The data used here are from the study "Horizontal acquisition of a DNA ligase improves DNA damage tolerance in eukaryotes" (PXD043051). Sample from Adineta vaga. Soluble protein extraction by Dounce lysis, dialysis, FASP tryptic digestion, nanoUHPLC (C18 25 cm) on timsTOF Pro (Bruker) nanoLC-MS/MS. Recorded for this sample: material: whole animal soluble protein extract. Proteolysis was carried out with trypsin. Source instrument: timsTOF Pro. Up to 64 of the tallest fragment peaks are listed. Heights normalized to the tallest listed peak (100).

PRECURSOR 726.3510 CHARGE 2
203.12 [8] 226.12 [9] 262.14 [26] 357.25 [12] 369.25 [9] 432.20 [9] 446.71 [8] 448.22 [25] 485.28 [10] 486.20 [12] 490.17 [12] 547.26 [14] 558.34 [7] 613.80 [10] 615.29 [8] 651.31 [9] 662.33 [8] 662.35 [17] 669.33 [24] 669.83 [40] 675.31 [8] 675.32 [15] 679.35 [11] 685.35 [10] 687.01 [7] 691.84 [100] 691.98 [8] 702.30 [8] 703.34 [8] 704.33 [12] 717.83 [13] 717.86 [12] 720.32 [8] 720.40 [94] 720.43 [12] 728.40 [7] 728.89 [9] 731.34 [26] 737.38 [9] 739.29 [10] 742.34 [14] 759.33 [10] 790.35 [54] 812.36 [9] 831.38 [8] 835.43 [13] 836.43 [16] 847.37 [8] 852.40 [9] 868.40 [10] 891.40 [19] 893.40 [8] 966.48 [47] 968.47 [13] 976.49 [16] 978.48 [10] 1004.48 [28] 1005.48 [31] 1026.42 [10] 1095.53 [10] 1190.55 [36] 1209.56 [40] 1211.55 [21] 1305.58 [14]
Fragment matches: b7 = 790.35, b10 = 1190.55, b9 13C = 1005.48, b9 = 1004.48, y2 = 262.14, y3 = 448.22, b8 = 891.40, y5 = 662.35, y8 = 976.49, b6 = 675.32, b5 = 547.26, b11 = 1305.58, parent-NH3++ = 717.83
Matches:
- RGDFAQDTLWDK (very high)
Modified residues: none | Molecular formula: C64H94N18O21 | Error: +2.3 ppm | Bonds covered: 8 of 11 | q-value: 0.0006 | Precursor neutral mass: 1450.687 Da | Stretches of unproven order: R1-F4